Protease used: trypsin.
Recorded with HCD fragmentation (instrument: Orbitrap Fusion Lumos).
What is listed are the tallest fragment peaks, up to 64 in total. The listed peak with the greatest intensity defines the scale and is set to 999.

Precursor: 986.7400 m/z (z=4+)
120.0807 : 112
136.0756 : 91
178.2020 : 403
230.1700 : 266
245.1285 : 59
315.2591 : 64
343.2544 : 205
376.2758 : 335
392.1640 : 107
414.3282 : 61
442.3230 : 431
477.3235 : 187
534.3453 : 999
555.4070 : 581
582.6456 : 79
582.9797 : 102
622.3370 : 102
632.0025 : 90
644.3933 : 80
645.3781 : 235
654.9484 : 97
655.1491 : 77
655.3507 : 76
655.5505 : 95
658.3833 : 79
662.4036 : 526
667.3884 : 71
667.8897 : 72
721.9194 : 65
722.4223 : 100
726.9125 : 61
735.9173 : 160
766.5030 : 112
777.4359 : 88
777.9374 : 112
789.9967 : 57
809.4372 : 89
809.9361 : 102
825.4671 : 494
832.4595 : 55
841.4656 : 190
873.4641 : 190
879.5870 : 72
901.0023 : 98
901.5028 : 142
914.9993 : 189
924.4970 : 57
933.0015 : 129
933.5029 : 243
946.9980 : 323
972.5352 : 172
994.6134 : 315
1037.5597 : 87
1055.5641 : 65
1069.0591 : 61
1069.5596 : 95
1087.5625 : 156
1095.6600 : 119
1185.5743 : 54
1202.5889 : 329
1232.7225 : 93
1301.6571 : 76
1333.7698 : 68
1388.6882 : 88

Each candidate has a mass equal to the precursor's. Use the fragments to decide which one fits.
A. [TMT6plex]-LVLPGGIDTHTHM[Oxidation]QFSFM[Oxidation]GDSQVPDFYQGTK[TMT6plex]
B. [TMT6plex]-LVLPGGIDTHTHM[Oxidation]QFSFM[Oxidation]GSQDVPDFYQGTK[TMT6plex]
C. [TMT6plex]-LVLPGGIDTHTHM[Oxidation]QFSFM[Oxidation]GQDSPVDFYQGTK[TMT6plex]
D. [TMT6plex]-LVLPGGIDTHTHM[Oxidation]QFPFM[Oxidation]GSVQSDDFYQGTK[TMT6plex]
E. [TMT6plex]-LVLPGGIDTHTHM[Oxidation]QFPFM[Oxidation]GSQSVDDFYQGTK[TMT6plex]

It's E: [TMT6plex]-LVLPGGIDTHTHM[Oxidation]QFPFM[Oxidation]GSQSVDDFYQGTK[TMT6plex]. The number of matched b and y ions is 22 for A, 22 for B, 22 for C, 24 for D and 26 for E.

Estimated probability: 99%
Fragment ions:
| m/z | ion |
|---|---|
| 534.35 | y3 |
| 555.41 | b3 |
| 662.40 | y4 |
| 825.47 | y5 |
| 442.32 | b2 |
| 376.28 | y1 |
| 1202.59 | y8 |
| 947.00 | b15(2+) |
| 994.61 | b8 |
| 230.17 | cleaved tag |
| 645.38 | y4-NH3 |
| 343.25 | b1 |
| 873.46 | b14(2+) |
| 477.32 | y2 |
| 972.54 | y6 |
| 735.92 | b12(2+) |
| 1087.56 | y7 |
| 1095.66 | b9 |
| 120.08 | imm F |
| 766.50 | b6 |
| 392.16 | internal-PFM[Oxidation] |
| 809.94 | b13(2+) iso1 |
| 582.98 | b14(3+) iso1 |
| 1069.56 | y7-H2O |
| 1232.72 | b10 |
| 136.08 | imm Y |
| 809.44 | b13(2+) |
| 1388.69 | y10 |
| 644.39 | y4-H2O |
| 582.65 | b14(3+) |
| 658.38 | b11-H2O(2+) |
| 1301.66 | y9 |
| 667.89 | b11(2+) iso1 |
| 879.59 | b7 |
| 667.39 | b11(2+) |
| 1333.77 | b11 |
| 315.26 | a1 |
| 414.33 | a2 |
| 726.91 | b12-H2O(2+) |
| 1069.06 | b17(2+) |
| 245.13 | internal-FP |